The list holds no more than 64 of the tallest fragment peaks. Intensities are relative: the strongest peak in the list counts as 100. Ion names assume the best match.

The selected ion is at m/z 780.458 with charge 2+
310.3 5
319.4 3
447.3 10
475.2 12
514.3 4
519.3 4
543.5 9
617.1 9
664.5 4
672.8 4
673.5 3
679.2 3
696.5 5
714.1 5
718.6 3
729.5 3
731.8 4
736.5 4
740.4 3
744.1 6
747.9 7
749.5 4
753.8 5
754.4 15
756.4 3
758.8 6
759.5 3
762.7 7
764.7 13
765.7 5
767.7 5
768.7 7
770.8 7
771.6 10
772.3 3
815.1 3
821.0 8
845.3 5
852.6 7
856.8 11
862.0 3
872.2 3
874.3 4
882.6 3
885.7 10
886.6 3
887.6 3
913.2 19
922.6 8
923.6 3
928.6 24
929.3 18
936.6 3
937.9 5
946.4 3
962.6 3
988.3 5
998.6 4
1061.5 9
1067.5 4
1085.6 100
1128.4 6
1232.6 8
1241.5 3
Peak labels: 1085.6 y11; 543.5 y11 2+; 1232.6 y12; 617.1 y12 2+; 475.2 b4; 772.3 b7; 1241.5 b12; 1067.5 y11-H2O; 310.3 b3-H2O; 754.4 b7-H2O; 447.3 a4; 771.6 precursor-H2O 2+
Candidate sequences:
1) LTLFPTVGADIITAK [0.99]
Calculated mass: 1558.8970 Da
Share of listed intensity explained: 38%
Cleavages seen: 4 of 14
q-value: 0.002
Measured neutral mass: 1558.901 Da

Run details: The study's record names Bathymodiolus thermophilus and Bathymodiolus azoricus. Sample conditions: material: gill tissue. The proteins were cleaved with trypsin. Fragment tolerance: 0.5 m/z.